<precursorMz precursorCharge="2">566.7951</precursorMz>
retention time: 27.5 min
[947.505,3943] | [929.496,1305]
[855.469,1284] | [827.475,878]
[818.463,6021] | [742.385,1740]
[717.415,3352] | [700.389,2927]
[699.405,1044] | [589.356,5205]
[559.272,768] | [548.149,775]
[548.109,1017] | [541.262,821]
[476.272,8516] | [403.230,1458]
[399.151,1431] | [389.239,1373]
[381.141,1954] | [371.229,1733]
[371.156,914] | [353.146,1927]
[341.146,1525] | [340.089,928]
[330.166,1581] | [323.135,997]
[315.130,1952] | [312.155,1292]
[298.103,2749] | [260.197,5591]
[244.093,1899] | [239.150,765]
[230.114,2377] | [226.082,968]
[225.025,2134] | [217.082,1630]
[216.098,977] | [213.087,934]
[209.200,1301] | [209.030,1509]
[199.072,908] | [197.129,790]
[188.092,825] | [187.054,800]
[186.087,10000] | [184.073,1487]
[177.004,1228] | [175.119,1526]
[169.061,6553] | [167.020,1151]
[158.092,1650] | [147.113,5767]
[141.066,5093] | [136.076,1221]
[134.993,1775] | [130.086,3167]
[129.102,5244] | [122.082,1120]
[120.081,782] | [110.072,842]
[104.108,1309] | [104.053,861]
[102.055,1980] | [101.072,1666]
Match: ANETQISELK
Probability correct: 99%
Molecular formula: C47H81N13O19; Calculated mass: 1131.5772 Da; Explained intensity: 68%; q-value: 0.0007; Residues whose order the peaks leave open: A1-N2
What each peak is: 147.113: y1 | 260.197: y2 | 389.239: y3 | 476.272: y4 | 589.356: y5 | 717.415: y6 | 818.463: y7 | 947.505: y8 | 186.087: b2 | 315.130: b3 | 129.102: y1-H2O | 130.086: y1-NH3 | 371.229: y3-H2O | 699.405: y6-H2O | 700.389: y6-NH3 | 929.496: y8-H2O | 169.061: b2-NH3 | 298.103: b3-NH3 | 399.151: b4-NH3 | 158.092: a2 | 199.072: int SE-H2O | 216.098: int NE-CO | 217.082: int SE | 226.082: int NE-H2O | 230.114: int TQ | 244.093: int NE | 312.155: int ISE-H2O | 330.166: int ISE | 101.072: Q immonium | 102.055: E immonium

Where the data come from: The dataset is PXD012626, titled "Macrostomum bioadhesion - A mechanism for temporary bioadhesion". The material is from Macrostomum lignano. The enzyme used for digestion was trypsin. Instrument: Q Exactive, HCD.